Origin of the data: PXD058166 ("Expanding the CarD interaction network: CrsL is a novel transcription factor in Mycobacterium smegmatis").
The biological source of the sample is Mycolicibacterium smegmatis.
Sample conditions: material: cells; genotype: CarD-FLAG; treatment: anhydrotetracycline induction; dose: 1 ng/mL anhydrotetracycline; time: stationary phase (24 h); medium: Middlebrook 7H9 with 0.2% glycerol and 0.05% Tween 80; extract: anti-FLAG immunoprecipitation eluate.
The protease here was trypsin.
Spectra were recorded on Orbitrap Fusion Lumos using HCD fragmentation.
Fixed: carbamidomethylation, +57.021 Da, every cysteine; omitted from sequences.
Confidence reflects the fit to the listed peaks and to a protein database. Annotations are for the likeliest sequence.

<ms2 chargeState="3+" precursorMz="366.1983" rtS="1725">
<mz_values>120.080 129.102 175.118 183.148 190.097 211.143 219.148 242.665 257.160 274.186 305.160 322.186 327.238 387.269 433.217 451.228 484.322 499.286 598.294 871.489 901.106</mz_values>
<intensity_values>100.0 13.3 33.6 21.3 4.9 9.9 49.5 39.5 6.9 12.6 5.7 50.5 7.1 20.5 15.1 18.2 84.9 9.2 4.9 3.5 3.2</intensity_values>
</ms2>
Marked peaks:
m/z 175.118: y1
m/z 322.186: y2
m/z 451.228: y3
m/z 598.294: y4
m/z 327.238: b3
m/z 499.286: b5
m/z 305.160: y2-NH3
m/z 433.217: y3-H2O
m/z 211.143: b2-NH3
m/z 120.080: immonium F
Candidates, best first:
- KVVGDFEFR: 99%
PTMs: none
Formula: C51H77N13O14
Calculated mass: 1095.5713 Da
Precursor error: +1.6 ppm
Cleavages seen: 5 of 8
Protein: KsdD-like steroid dehydrogenase MSMEG_5835 (MSMEG_5835, A0R4H4)
Residues: 203-211
Taxon: Mycolicibacterium smegmatis
Precursor neutral mass: 1095.573 Da
Residues whose order the peaks leave open: K1-V3, G4-D5